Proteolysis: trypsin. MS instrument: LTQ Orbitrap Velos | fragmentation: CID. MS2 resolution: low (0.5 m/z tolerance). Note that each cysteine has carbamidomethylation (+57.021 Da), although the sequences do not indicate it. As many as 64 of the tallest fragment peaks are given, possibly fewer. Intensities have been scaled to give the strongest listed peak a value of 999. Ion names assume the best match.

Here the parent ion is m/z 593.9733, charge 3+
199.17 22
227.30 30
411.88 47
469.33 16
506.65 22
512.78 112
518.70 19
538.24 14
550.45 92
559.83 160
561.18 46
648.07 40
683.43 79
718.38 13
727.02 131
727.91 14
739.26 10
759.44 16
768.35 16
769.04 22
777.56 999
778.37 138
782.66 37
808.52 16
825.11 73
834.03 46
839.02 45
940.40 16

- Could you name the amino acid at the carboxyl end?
  Lysine, i.e. K.

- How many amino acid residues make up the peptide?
  Number of residues: 16.

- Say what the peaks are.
  - y7++, 411.88
- y11++, 648.07
- y12++, 683.43
- y13++, 727.02
- y14++, 777.56
- y15++, 834.03
- b2, 227.30
- y14-H2O+++, 512.78
- y15-H2O++, 825.11
- y15-H2O+++, 550.45
- a2, 199.17

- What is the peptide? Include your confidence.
  LLTSADIEDGKVEFDK
ID confidence: 0.99

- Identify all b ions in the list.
  b2.

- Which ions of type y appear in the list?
  y7, y11, y12, y13, y14 and y15.